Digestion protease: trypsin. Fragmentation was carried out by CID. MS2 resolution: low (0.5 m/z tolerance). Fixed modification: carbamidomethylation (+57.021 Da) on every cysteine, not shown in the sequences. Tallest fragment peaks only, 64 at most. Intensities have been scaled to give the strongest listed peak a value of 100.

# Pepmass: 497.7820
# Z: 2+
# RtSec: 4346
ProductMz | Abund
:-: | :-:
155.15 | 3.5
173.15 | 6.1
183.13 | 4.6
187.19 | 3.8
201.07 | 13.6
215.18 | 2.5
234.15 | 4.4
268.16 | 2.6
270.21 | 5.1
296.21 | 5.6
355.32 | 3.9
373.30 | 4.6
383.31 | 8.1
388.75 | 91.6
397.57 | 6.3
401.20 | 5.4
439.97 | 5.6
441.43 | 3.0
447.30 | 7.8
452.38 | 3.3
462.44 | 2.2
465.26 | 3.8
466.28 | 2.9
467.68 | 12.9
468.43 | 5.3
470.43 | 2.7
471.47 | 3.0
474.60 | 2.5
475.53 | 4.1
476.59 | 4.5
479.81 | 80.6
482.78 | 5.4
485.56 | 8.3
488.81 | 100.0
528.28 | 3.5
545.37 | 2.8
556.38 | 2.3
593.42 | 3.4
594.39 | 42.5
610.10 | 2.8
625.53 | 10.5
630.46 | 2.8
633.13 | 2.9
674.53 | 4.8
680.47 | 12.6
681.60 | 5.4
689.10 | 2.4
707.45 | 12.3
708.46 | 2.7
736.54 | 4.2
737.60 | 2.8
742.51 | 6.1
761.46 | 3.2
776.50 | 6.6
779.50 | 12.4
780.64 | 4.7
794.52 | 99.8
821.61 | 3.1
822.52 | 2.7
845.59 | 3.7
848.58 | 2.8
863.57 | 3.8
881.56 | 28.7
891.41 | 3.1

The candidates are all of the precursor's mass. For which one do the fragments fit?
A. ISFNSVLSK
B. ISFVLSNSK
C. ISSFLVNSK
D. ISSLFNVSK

D fits best. Matched b and y ions per candidate: 9 for A, 9 for B, 10 for C and 12 for D.

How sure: 0.99
Fragment matches: y2 at 234.15, y4 at 447.30, y5 at 594.39, y6 at 707.45, y7 at 794.52, y8 at 881.56, b2 at 201.07, b4 at 401.20, b7 at 761.46, b8 at 848.58, y7-H2O at 776.50, y7-H2O++ at 388.75, y8-H2O at 863.57, b2-H2O at 183.13, b3-H2O at 270.21, b4-H2O at 383.31, a2 at 173.15, a4 at 373.30, p-H2O++ at 488.81, y6 iso1 at 708.46